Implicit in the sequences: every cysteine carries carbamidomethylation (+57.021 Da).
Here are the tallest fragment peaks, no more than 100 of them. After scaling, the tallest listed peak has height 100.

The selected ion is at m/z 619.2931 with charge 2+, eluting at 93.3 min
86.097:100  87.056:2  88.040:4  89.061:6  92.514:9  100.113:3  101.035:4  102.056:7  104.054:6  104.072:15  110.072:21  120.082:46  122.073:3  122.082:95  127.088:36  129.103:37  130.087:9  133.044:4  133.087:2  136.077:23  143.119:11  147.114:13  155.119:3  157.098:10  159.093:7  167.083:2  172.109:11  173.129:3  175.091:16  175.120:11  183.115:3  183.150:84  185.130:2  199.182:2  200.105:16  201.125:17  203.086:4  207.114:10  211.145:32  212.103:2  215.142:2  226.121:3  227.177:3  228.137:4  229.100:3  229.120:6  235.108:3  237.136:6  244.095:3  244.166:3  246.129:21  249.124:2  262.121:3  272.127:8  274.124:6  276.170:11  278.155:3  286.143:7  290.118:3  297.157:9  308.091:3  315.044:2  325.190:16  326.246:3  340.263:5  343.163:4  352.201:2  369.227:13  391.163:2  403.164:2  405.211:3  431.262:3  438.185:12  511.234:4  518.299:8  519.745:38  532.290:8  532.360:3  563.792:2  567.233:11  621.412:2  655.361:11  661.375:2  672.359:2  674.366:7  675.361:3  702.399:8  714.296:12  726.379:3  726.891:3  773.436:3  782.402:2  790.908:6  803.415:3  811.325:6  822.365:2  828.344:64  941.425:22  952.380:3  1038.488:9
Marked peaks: 86.097 is imm. L/I, 828.344 is y6, 120.082 is imm. F, 519.745 is y8(2+), 129.103 is y1-H2O, 941.425 is y7, 325.190 is PLN internal, 200.105 is b2, 147.114 is y1, 438.185 is y3, 714.296 is y5, 567.233 is y4, 172.109 is a2, 1038.488 is y8, 297.157 is b3, 130.087 is y1-NH3, 102.056 is imm. E, 811.325 is y6-NH3, 104.054 is imm. M, 511.234 is y8-NH3(2+), 133.044 is imm. C(cam), 101.035 is b1, 278.155 is y2, 87.056 is imm. N, 391.163 is NFE internal
Best match: (+43.01)-GVPLNFECMK (moderate)
Measured neutral mass: 1236.572 Da

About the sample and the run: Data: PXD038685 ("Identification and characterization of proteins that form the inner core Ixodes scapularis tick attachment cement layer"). Species in the dataset: Ixodes scapularis and Oryctolagus cuniculus. The sample: extract: urea protein extract, trypsin digest. Enzyme: trypsin. The mass spectrometer was Q Exactive HF.